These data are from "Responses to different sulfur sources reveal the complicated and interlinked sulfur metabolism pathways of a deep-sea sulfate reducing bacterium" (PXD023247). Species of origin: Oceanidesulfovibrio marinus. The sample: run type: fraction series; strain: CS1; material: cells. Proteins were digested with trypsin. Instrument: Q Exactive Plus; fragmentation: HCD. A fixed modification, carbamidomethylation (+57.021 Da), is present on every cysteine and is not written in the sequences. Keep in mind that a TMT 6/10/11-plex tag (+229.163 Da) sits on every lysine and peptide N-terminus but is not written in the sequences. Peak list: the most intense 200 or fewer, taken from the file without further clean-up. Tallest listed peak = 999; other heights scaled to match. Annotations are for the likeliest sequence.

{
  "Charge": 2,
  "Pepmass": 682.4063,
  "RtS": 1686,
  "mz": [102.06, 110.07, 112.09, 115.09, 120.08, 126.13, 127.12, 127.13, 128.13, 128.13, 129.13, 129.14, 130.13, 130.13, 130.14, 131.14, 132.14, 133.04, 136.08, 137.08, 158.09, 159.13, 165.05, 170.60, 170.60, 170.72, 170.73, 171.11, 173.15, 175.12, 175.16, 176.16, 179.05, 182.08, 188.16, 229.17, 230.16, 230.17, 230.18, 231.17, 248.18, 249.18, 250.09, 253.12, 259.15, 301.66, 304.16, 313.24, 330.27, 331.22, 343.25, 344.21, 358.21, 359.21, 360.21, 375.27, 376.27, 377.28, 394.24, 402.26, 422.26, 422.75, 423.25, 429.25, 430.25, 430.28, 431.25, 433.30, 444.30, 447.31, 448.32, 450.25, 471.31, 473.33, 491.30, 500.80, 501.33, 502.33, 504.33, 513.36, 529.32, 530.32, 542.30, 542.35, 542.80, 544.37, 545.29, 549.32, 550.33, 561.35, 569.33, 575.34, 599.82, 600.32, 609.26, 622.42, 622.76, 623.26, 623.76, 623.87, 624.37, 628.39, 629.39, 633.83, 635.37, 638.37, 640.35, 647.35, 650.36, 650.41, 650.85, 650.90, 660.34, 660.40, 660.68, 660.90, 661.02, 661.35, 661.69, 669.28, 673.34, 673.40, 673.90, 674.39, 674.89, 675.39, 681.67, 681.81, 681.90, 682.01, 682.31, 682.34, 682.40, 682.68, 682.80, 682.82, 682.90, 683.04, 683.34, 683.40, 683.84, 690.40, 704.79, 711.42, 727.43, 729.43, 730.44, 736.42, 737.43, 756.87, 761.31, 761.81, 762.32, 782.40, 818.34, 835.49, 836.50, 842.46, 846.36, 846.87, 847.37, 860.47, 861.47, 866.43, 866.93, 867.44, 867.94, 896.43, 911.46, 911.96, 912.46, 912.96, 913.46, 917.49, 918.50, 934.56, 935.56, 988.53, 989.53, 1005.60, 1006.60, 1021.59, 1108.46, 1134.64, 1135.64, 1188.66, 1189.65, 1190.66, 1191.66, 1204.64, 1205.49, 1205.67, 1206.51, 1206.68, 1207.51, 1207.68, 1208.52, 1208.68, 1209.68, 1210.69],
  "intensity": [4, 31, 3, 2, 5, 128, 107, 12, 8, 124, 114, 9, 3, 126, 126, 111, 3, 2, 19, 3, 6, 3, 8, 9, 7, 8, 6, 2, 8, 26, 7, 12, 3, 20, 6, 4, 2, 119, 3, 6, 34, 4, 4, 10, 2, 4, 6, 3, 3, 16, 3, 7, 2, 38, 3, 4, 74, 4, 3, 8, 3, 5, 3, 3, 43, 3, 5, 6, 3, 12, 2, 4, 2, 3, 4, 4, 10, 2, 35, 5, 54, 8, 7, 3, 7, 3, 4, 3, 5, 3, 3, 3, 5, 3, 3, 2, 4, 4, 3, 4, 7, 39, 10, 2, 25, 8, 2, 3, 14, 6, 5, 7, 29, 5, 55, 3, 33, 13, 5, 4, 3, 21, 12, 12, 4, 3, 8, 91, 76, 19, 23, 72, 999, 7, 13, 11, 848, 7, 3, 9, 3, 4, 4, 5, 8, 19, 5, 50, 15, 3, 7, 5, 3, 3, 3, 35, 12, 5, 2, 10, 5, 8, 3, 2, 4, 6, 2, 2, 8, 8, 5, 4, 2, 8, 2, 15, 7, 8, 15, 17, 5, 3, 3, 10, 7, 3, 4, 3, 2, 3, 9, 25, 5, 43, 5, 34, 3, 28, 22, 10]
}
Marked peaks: 102.06 = imm E; 126.13 = tag reporter; 127.12 = tag reporter; 127.13 = tag reporter; 128.13 = tag reporter; 128.13 = tag reporter; 129.13 = tag reporter; 129.14 = tag reporter; 130.13 = tag reporter; 130.13 = tag reporter; 130.14 = tag reporter; 131.14 = tag reporter; 132.14 = tag reporter isotope; 171.11 = int(AV); 230.17 = whole tag; 231.17 = whole tag isotope; 331.22 = a(1); 359.21 = b(1); 360.21 = b(1) isotope; 376.27 = y(1); 377.28 = y(1) isotope; 402.26 = a(2); 430.25 = b(2); 430.28 = y(2)-NH3; 431.25 = b(2) isotope; 447.31 = y(2); 448.32 = y(2) isotope; 501.33 = a(3); 502.33 = a(3) isotope; 504.33 = y(3); 529.32 = b(3); 530.32 = b(3) isotope; 628.39 = b(4); 629.39 = b(4) isotope; 635.37 = y(4); 673.40 = parent-H2O 2+; 673.90 = parent-H2O 2+ isotope; 682.40 = parent 2+; 711.42 = b(5)-H2O; 729.43 = b(5); 730.44 = b(5) isotope; 736.42 = y(5); 835.49 = y(6); 836.50 = y(6) isotope; 842.46 = b(6)-H2O; 860.47 = b(6); 861.47 = b(6) isotope; 917.49 = b(7); 918.50 = b(7) isotope; 934.56 = y(7); 935.56 = y(7) isotope; 988.53 = b(8); 1005.60 = y(8); 1006.60 = y(8) isotope
Ranked matches:
1. EAVVTMGAK (99%)
Modified residues: only the fixed ones; Calculated mass: 1362.7947 Da; Backbone bonds with an ion: 8 of 8; From protein: Aminotransferase (DQK91_00465, A0A6P1ZKY0); Species: Oceanidesulfovibrio marinus; Stretches of unproven order: none